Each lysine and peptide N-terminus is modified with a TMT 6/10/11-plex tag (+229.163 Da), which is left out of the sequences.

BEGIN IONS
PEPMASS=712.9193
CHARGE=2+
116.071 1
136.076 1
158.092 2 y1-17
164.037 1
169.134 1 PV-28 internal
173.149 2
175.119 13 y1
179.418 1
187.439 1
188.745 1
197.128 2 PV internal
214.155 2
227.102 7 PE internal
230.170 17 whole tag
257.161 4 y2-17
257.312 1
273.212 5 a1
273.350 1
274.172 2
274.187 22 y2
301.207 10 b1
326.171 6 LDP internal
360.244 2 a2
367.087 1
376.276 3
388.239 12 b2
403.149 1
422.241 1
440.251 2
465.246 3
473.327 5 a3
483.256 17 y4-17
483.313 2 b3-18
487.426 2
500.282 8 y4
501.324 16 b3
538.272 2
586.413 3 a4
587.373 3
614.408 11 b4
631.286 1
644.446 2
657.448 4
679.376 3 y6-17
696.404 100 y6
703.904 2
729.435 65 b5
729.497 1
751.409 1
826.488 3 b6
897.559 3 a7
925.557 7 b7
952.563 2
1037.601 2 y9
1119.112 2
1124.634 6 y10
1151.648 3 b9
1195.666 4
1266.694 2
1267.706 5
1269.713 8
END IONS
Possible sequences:
1. ASLLDPVPEVR: 0.99
PTMs: only the fixed ones
Chemical formula: C61[13C]4H110N15[15N]O19
Matched intensity: 84%
Backbone bonds with an ion: 9 of 10
Stretches of unproven order: P8-E9

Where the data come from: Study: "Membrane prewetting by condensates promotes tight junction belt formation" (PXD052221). Species of origin: Canis lupus familiaris. Time-resolved APEX2 proximity proteomics of ZO-1 in MDCK-II cells after a calcium switch, to follow how tight junction composition changes during belt assembly. Samples are compared with the calcium-depleted state (time zero) using TMT10plex labelling. Conditions of this sample: strain: MDCK-II. Protein cleavage by trypsin. Data were collected on Orbitrap Fusion Lumos.